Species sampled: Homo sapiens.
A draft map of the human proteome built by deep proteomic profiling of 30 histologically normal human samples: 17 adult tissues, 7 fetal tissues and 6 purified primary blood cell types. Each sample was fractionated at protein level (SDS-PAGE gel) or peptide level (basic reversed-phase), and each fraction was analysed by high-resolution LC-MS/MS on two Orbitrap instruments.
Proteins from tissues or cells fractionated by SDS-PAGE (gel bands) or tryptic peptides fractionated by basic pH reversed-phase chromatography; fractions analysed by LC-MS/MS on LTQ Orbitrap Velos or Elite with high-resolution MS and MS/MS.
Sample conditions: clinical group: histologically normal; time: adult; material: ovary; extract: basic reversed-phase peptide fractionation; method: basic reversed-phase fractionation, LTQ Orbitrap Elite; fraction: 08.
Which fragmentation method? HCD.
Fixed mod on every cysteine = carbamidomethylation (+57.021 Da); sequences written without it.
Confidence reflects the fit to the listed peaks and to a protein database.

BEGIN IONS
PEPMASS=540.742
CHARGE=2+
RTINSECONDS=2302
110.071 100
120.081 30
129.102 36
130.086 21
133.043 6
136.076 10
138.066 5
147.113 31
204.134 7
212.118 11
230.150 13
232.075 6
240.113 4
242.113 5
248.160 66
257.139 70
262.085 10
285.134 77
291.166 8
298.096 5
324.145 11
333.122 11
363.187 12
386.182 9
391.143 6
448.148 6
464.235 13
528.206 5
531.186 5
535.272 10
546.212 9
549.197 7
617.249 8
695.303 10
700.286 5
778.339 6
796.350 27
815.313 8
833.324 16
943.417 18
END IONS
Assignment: HFTCATDTK
Estimated confidence: very high
Mods: only the fixed ones | Monoisotopic mass: 1079.4706 Da | Cleavages seen: 8 of 8 | Stretches of unproven order: none
What each peak is:
| m/z | ion |
|---|---|
| 110.071 | immonium H |
| 120.081 | immonium F |
| 129.102 | y(1)-H2O |
| 130.086 | y(1)-NH3 |
| 133.043 | immonium C(cam) |
| 147.113 | y(1) |
| 230.150 | y(2)-H2O |
| 232.075 | internal CA |
| 248.160 | y(2) |
| 257.139 | a(2) |
| 262.085 | internal TC |
| 285.134 | b(2) |
| 333.122 | internal TCA |
| 363.187 | y(3) |
| 386.182 | b(3) |
| 448.148 | internal CATD |
| 464.235 | y(4) |
| 528.206 | b(4)-H2O |
| 535.272 | y(5) |
| 546.212 | b(4) |
| 617.249 | b(5) |
| 695.303 | y(6) |
| 700.286 | b(6)-H2O |
| 778.339 | y(7)-H2O |
| 796.350 | y(7) |
| 815.313 | b(7)-H2O |
| 833.324 | b(7) |
| 943.417 | y(8) |